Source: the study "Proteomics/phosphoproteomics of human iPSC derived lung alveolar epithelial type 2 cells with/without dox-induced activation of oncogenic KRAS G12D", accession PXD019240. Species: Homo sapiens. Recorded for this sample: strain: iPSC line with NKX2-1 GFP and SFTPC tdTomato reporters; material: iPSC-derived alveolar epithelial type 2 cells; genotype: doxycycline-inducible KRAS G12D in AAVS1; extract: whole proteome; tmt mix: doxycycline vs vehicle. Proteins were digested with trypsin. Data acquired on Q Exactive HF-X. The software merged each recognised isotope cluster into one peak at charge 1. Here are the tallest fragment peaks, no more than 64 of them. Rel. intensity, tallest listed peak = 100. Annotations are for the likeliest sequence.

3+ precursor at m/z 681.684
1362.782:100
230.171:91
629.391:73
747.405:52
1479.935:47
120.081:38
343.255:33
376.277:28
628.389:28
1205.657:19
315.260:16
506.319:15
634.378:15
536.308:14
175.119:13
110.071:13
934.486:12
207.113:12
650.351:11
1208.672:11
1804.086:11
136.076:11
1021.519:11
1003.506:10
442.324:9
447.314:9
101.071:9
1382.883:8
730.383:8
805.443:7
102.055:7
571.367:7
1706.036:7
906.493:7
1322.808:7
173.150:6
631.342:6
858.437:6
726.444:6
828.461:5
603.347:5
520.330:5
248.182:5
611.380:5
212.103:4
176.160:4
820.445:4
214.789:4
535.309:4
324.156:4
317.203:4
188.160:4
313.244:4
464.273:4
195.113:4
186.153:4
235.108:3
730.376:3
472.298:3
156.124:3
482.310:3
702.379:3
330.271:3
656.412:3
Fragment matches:
376.277 y1
536.308 y2
650.351 y3
747.405 y4
343.255 b1
506.319 b2
634.378 b3
805.443 b5
934.486 b6
1021.519 b7
730.376 y4-NH3
858.437 y5-NH3
1003.506 b7-H2O
315.260 a1
906.493 a6
101.071 immonium Q
102.055 immonium E
120.081 immonium F
136.076 immonium Y
230.171 whole tag
Proposed peptide: (tmt)-IYQNGESFQPNC(cam)K(tmt) (99%)
Source protein: CCN family member 1 (CCN1, O00622) | Order not fixed by the main ion series: N4-G5, F8-Q9